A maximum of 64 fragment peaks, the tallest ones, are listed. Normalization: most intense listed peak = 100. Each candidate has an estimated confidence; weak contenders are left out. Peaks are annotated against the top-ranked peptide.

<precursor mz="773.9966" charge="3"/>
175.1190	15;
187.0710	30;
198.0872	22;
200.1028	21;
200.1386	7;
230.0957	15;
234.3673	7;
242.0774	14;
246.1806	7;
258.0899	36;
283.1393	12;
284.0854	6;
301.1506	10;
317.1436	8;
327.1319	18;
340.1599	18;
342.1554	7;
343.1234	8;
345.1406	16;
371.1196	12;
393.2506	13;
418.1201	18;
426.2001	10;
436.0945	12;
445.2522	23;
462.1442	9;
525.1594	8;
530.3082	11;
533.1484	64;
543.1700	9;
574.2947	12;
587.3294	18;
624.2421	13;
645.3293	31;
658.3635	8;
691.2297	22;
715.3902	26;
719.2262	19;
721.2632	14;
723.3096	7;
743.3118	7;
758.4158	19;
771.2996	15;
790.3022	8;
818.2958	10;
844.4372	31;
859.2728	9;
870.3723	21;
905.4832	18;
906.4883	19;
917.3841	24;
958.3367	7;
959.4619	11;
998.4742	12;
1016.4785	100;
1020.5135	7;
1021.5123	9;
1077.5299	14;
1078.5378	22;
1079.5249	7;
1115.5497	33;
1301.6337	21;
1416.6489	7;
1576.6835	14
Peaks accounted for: 200.1028: b2 | 246.1806: y2 | 283.1393: b3-H2O | 301.1506: b3 | 340.1599: b4-H2O | 342.1554: int(GHF) | 345.1406: int(GTGE) | 393.2506: y3 | 418.1201: int(PC[+57.0215]C[+57.0215]) | 436.0945: int(C[+57.0215]C[+57.0215]D) | 462.1442: int(C[+57.0215]DW) | 530.3082: y4 | 533.1484: int(PC[+57.0215]C[+57.0215]D) | 587.3294: y5 | 658.3635: y6 | 715.3902: y7 | 719.2262: int(PC[+57.0215]C[+57.0215]DW) | 818.2958: int(PC[+57.0215]C[+57.0215]DWV) | 844.4372: y8 | 917.3841: y16++ | 959.4619: y9 | 998.4742: y10-H2O | 1016.4785: y10 | 1115.5497: y11 | 1301.6337: y12 | 1416.6489: y13 | 1576.6835: y14
Proposed sequence: [+43.0058]-VGTGEPC[+57.0215]C[+57.0215]DWVGDEGAGHFVK, very strong, 99%
Mods: carbamylation on the N-terminus, carbamidomethylation on C7 and carbamidomethylation on C8 | Chemical formula: C98H142N28O34S2 | Error: -0.2 ppm | Share of listed intensity explained: 51% | Backbone bonds with an ion: 16 of 20 | Protein's organism: Homo sapiens | Measured neutral mass: 2318.968 Da | Stretches of unproven order: V1-G2, G4-E5, P6-C7, V20-K21

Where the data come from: The sample was taken from Homo sapiens. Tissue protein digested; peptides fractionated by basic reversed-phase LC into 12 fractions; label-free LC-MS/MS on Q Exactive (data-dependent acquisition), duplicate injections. Experimental condition: material: lung tissue; clinical group: lung squamous cell carcinoma tumor; method: label-free LC-MS/MS, Q Exactive, basic reversed-phase fractionation; fraction: bRPLC fraction 08. Proteolysis: trypsin. Peptides were fragmented with HCD.